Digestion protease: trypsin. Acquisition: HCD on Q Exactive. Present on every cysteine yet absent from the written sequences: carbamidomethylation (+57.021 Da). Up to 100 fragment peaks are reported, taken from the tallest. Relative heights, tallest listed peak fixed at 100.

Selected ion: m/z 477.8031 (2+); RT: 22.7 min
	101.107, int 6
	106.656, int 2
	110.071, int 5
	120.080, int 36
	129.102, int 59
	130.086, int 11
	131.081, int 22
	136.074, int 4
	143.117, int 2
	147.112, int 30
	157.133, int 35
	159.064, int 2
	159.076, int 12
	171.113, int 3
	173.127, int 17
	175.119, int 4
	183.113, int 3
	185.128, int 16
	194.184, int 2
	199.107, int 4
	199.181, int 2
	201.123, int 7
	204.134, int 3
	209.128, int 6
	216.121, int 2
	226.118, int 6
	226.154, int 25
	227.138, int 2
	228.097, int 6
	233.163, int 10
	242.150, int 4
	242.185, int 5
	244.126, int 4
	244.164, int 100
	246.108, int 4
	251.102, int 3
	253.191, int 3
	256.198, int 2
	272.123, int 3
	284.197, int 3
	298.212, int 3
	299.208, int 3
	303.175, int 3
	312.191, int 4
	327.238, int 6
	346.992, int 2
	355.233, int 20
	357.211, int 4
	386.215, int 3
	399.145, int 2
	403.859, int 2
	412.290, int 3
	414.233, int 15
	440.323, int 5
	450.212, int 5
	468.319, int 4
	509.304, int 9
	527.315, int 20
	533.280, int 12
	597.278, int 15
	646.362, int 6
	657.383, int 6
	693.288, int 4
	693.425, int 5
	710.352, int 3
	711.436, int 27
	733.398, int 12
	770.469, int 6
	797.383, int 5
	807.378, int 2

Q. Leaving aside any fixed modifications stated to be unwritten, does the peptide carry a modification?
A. No modifications to list.

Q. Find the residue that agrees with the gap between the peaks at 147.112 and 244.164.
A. It works out to 97.052, which fits proline (P) (residue mass 97.053).

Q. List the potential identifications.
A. AILGIKDPK
Match probability: 98%
Close rivals: none

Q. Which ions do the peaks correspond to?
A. 101.107 is immonium K | 129.102 is y1-H2O | 130.086 is y1-NH3 | 147.112 is y1 | 157.133 is a2 | 185.128 is b2 | 226.154 is y2-H2O | 227.138 is y2-NH3 | 244.164 is y2 | 284.197 is int(ILG) | 298.212 is b3 | 299.208 is int(GIK) | 327.238 is a4 | 355.233 is b4 | 357.211 is int(IKD) | 412.290 is int(LGIK) | 414.233 is int(GIKD) | 440.323 is a5 | 468.319 is b5 | 657.383 is y6 | 693.425 is b7-H2O | 711.436 is b7 | 770.469 is y7

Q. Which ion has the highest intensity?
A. m/z 244.164 = y2; the last 2 residues (PK), charge 1+.

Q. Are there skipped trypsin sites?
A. 1 altogether: after K6.